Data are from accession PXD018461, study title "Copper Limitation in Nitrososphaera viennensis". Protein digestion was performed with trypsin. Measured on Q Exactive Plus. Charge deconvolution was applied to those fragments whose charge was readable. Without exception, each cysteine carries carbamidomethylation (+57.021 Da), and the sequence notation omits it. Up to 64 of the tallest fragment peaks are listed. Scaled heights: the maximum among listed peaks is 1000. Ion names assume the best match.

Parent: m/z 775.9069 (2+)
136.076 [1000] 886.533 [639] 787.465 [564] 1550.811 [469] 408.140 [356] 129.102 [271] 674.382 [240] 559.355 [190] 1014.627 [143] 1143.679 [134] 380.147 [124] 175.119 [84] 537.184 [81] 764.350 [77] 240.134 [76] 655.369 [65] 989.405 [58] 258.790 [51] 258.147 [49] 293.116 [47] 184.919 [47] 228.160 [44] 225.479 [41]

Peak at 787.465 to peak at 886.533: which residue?
Taking the difference yields 99.068, in agreement with valine (V), residue mass 99.068.

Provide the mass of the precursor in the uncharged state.
The expression (m/z − 1.00728) × 2 evaluates to 1549.799 Da.

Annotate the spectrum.
mz,ion
136.076,immonium Y
175.119,y1
380.147,a3
408.140,b3
537.184,b4
559.355,y5
674.382,y6
764.350,b6
787.465,y7
886.533,y8
1014.627,y9
1143.679,y10
1550.811,precursor

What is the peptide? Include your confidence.
[Acetyl]-SDYEKVIDTILGR - 99%

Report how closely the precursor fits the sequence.
The m/z should be 775.9067 in theory, so the error is +0.3 ppm.